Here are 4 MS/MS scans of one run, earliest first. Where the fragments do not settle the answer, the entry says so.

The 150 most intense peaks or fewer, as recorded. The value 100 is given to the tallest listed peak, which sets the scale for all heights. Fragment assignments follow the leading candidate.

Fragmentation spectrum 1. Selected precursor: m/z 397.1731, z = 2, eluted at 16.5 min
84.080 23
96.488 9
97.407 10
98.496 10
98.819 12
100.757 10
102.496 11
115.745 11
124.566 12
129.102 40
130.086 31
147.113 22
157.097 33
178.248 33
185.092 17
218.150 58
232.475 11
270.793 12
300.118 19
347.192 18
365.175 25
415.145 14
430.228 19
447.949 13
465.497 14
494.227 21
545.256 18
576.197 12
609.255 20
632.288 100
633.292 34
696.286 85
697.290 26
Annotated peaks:
mz,ion
147.11,y1 +K
218.15,y2 +A
347.19,y3 +E
576.20,b5
129.10,y1-H2O
130.09,y1-NH3
84.08,immonium K-NH3
Ranked matches:
#1 DMAEEAK, 0.40
Measured neutral mass: 792.332 Da

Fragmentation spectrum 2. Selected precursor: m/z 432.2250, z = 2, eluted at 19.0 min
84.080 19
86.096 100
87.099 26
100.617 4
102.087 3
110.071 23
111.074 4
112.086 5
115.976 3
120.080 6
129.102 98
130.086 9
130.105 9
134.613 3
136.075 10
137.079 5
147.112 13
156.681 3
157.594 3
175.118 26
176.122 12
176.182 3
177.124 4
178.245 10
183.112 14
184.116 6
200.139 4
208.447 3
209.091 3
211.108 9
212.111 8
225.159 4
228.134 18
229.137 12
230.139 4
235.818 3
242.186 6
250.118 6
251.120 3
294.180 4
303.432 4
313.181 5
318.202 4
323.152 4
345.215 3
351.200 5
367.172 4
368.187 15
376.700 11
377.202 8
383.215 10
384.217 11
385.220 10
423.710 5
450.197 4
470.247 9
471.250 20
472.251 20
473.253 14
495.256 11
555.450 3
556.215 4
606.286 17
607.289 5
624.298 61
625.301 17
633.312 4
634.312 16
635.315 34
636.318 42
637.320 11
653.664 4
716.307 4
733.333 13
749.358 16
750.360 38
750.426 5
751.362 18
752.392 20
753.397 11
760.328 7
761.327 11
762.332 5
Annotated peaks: nothing assigned
Ranked matches: unassigned
Measured neutral mass: 862.435 Da

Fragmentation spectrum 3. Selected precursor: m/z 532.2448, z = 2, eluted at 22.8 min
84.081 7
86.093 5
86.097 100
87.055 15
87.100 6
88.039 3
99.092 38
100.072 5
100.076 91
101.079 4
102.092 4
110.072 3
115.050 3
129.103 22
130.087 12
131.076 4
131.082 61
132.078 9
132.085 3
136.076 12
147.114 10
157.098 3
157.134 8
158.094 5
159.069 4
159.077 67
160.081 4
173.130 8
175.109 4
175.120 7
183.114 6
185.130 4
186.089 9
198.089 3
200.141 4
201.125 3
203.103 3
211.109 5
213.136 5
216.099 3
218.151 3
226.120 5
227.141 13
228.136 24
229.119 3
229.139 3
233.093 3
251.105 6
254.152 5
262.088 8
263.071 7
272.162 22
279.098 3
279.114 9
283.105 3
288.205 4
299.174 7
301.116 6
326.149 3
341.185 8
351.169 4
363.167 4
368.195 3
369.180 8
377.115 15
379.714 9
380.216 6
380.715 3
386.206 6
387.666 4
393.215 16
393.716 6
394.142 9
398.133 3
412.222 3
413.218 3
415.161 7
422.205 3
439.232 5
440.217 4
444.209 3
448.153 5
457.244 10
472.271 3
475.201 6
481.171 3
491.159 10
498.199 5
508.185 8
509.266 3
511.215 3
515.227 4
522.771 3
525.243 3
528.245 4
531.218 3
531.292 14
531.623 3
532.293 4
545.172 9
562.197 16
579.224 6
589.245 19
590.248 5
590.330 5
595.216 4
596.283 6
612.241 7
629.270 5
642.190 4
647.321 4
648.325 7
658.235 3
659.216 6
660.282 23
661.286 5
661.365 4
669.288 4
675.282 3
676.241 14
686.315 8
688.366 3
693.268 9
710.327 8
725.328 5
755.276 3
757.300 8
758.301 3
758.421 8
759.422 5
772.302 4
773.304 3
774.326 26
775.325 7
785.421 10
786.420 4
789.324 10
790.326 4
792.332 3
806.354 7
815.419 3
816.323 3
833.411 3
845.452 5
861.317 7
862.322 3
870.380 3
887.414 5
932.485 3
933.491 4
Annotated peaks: nothing assigned
Ranked matches: unidentified
Measured neutral mass: 1062.475 Da

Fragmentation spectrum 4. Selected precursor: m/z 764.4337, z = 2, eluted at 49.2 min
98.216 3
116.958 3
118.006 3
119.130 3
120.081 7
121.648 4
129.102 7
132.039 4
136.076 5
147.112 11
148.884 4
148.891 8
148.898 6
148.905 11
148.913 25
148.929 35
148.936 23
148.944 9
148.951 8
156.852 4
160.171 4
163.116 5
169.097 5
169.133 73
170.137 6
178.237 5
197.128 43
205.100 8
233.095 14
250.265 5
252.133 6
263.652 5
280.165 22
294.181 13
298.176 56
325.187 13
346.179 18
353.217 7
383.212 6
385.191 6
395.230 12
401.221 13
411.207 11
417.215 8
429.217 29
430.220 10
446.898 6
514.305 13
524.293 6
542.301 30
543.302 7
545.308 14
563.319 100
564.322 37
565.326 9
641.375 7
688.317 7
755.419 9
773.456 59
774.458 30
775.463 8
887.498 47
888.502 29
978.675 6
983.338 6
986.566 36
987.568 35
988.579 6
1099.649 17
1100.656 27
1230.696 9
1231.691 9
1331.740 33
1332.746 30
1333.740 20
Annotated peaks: nothing assigned
Ranked matches: unknown
Measured neutral mass: 1526.853 Da

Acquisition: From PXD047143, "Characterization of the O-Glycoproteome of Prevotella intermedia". The sample comes from Prevotella intermedia ATCC 25611 = DSM 20706. Sample details: strain: ATCC 25611. The enzyme used for digestion was trypsin. The experiment used Orbitrap Fusion Lumos as its mass spectrometer.